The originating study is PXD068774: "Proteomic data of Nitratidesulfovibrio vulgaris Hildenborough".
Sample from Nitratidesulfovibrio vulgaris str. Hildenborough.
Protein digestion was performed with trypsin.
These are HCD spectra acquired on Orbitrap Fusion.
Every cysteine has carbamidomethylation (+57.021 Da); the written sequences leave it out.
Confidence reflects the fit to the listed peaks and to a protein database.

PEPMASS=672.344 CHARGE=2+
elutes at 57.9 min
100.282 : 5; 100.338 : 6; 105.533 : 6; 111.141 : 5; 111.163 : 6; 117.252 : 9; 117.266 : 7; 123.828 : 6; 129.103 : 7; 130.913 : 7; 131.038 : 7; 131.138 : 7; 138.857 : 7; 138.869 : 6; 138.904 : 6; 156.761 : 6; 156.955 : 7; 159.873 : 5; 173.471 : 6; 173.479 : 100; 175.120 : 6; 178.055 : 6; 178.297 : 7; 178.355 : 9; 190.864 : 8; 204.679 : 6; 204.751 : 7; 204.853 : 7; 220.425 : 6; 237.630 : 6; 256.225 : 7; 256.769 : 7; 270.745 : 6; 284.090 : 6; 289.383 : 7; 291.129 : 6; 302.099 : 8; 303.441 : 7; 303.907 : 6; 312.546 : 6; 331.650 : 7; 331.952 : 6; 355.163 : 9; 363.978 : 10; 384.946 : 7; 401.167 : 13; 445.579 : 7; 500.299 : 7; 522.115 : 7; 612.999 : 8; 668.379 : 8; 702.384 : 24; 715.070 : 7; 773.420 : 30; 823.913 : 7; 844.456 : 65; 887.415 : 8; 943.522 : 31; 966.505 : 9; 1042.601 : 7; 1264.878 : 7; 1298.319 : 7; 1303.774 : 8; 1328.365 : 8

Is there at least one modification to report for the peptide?
No.

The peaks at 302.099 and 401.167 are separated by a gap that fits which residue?
The separation is 99.068, consistent with valine (V) at residue mass 99.068.

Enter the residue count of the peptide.
The peptide has 13 residues.

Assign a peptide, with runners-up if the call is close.
EGDVVAAGDELLR
Conf.: 99%
Other contenders: none

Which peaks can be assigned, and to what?
175.120 (y1), 702.384 (y6), 773.420 (y7), 844.456 (y8), 943.522 (y9), 1042.601 (y10), 302.099 (b3), 401.167 (b4), 284.090 (b3-H2O)